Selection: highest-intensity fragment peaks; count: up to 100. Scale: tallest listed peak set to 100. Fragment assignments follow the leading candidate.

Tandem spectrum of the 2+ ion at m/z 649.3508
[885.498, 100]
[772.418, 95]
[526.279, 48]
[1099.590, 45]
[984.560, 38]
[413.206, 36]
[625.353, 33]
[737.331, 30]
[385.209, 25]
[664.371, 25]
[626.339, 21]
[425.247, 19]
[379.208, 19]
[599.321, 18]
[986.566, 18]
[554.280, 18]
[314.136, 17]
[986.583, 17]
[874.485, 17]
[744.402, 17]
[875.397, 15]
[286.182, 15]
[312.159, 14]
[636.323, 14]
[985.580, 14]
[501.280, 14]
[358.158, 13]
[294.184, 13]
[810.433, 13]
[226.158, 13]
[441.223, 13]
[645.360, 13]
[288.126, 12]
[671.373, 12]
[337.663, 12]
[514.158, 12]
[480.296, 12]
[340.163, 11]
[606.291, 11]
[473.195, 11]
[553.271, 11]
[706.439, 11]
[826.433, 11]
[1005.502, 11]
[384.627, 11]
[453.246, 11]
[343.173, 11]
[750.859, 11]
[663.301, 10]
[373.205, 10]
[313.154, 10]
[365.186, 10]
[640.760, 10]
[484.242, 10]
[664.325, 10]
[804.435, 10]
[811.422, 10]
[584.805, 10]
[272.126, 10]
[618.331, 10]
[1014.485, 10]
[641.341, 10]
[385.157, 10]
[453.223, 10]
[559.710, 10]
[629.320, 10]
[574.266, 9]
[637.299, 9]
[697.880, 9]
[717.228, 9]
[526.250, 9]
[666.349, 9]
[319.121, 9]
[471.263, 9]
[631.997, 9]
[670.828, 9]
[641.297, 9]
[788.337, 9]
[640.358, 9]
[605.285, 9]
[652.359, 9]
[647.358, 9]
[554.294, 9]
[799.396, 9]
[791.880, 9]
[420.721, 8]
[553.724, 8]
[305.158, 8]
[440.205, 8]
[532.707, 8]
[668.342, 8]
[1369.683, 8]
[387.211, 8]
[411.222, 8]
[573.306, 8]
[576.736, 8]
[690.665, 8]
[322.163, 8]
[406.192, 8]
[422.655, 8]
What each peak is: 379.208 y3, 625.353 y5, 885.498 y7, 984.560 y8, 1099.590 y9, 314.136 b3, 413.206 b4, 526.279 b5, 772.418 b7, 305.158 y2-17, 385.209 a4, 671.373 int PDVIFV
Match: TPDVIFVFGFR
Conf.: very high, 99%
Molecular formula: C64H92N14O15
Theoretical neutral mass: 1296.6867 Da
Precursor error: +0.3 ppm
Backbone bonds with an ion: 7 of 10
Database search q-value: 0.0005
From protein: Small ribosomal subunit protein eS24 (RPS24, P62847)
Species: Homo sapiens
Observed mass: 1296.687 Da
Cleavage: one end was not made by the enzyme
Stretches of unproven order: T1-P2, G9-R11

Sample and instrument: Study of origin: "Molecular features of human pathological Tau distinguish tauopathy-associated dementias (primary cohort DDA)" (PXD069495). The material is from Homo sapiens. The sample: material: cerebral cortex; clinical group: chronic traumatic encephalopathy; extract: sarkosyl-insoluble fraction. Protein cleavage by trypsin. MS/MS acquired on timsTOF Pro.